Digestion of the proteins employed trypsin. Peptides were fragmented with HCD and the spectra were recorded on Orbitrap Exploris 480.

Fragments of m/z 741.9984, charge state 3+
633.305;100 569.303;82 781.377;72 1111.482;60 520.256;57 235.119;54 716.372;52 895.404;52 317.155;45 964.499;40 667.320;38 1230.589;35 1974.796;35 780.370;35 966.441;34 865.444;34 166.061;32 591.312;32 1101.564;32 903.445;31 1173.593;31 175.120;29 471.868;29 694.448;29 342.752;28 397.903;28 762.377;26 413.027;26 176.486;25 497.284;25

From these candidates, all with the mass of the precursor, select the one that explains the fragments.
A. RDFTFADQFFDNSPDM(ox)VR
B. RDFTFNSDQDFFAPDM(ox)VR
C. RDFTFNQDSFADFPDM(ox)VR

Answer: C
The b and y ion matches total 5 for A, 7 for B and 10 for C.

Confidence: very strong, 99%
Peak assignments: 175.120 [y1], 633.305 [y5], 317.155 [y5^2], 780.370 [y6], 895.404 [y7], 966.441 [y8], 520.256 [b4], 667.320 [b5], 781.377 [b6], 1111.482 [b9], 569.303 [y5-CH4SO], 716.372 [y6-CH4SO], 762.377 [y6-H2O]